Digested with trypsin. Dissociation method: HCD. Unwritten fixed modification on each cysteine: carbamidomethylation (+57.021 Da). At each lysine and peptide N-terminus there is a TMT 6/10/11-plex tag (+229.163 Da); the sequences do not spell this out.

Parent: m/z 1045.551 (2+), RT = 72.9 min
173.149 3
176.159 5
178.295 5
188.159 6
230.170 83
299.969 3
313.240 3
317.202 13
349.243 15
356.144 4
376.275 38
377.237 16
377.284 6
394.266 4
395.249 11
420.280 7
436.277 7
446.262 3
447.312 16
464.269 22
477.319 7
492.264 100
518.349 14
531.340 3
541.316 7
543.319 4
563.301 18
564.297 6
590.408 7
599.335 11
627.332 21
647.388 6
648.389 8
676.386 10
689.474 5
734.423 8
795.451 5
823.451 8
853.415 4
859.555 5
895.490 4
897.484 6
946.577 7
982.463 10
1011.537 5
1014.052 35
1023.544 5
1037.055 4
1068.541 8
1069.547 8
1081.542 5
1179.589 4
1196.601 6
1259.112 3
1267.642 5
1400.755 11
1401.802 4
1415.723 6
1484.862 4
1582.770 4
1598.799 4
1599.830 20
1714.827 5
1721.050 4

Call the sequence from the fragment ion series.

In neutral form, the 2+ precursor at m/z 1045.551 has a mass of 2089.087 Da.

From a start of water plus a proton (19.018), the y ions read from the C-terminal end:
y1 376.275: +357.257 = K(+229.16)
y2 447.312: +71.037 = A
y3 518.349: +71.037 = A
y4 647.388: +129.039 = E
y5 734.423: +87.035 = S
y6 897.484: +163.061 = Y
y7 1011.537: +114.053 = N
y8 1068.541: +57.004 = G
y9 1196.601: +128.060 = Q
y10 1267.642: +71.041 = A
From: last y ion; to: whole peptide (MH+); difference: 822.45 = residues left unassigned

b ions, from the N-terminus, starting at a proton (1.007):
b1 377.237: +376.230 = F with the terminal +229.16
b2 492.264: +115.027 = a mass that would fit D
b3 563.301: +71.037 = A
b4 676.386: +113.085 = L/I
b5 823.451: +147.065 = F
b ion 1714.827: +891.376 = residues left unassigned
Last b ion to whole peptide (MH+, less water): 357.26 = K(+229.16)

Partial sequence: F[115.027]ALFAQGNYSEAAK. L is written for L/I.

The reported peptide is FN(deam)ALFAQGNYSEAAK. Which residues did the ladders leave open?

115.027 Da is N(deam), whose residues add up to 115.027.
Peptide mass: 2089.089 Da (calculated).

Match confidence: almost certain, 99%
Peak assignments: [(492.264, "b2"), (230.170, "tag ion"), (376.275, "y1"), (464.269, "a2"), (563.301, "b3"), (447.312, "y2"), (377.237, "b1"), (349.243, "a1"), (518.349, "y3"), (676.386, "b4"), (823.451, "b5"), (734.423, "y5"), (1069.547, "y8 13C"), (1068.541, "y8"), (648.389, "a4"), (897.484, "y6"), (1196.601, "y9"), (647.388, "y4"), (1267.642, "y10"), (1011.537, "y7"), (1714.827, "b14"), (1179.589, "y9-NH3")]